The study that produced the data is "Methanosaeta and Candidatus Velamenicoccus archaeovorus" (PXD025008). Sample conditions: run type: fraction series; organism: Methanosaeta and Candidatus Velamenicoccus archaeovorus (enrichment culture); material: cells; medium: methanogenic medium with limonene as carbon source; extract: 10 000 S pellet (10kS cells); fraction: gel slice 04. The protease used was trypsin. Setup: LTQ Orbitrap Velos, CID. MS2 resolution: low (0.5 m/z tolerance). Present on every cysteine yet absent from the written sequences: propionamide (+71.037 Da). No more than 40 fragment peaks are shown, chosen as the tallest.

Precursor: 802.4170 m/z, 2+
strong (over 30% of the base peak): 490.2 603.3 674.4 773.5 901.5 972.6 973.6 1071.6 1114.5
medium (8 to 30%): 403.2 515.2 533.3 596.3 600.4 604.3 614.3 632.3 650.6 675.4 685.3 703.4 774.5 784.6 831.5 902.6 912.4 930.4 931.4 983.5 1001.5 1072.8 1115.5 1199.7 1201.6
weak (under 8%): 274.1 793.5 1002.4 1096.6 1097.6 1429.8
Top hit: TDSTQVAQVALSEVR
Estimated probability: 0.99
Modifications: none; Explained intensity: 93%; Cleavages seen: 11 of 14; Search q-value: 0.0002; Neutral mass: 1602.819 Da
Fragment ions: y2 (274.1) | y3 (403.2) | y4 (490.2) | b5-H2O (515.2) | b5 (533.3) | y11 2+ (600.4) | y5 (603.3) | b6-H2O (614.3) | b6 (632.3) | y6 (674.4) | y6 isotope (675.4) | b7-H2O (685.3) | b7 (703.4) | y7 (773.5) | y7 isotope (774.5) | precursor-H2O 2+ (793.5) | b8 (831.5) | y8 (901.5) | y8 isotope (902.6) | b9-H2O (912.4) | b9 (930.4) | b9 isotope (931.4) | y9 (972.6) | y9 isotope (973.6) | b10-H2O (983.5) | b10 (1001.5) | b10 isotope (1002.4) | y10 (1071.6) | y10 isotope (1072.8) | b11-H2O (1096.6) | b11 (1114.5) | b11 isotope (1115.5) | y11 (1199.7) | b12 (1201.6) | b14 (1429.8)